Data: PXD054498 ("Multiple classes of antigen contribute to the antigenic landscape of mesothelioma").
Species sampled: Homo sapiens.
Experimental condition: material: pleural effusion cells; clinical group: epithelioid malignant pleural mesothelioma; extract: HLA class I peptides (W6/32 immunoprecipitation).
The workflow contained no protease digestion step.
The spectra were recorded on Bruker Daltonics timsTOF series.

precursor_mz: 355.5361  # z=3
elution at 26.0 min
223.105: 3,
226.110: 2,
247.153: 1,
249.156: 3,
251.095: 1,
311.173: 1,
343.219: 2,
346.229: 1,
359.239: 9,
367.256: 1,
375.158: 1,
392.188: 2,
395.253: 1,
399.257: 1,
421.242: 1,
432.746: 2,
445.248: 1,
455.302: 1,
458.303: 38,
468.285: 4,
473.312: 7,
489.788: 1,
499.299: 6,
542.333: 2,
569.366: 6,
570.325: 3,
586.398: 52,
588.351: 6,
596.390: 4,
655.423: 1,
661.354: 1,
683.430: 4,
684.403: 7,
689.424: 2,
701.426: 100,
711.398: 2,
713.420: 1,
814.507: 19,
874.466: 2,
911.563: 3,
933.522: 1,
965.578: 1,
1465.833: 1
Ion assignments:
359.239 → y3 +RAL
458.303 → y4 +V
586.398 → y5 +K
701.426 → y6 +D
814.507 → y7 +L
251.095 → b2 +SY
933.522 → b8
569.366 → y5-NH3
684.403 → y6-NH3
223.105 → a2
455.302 → internal KVRA
499.299 → internal DKVR
Possible identities:
* SYLDKVRAL	firm
Formula: C48H81N13O14
Mass error: -15.1 ppm
Backbone bonds with an ion: 6 of 8
Precursor neutral mass: 1063.586 Da
Order taken from the database: S1-Y2, R7-A8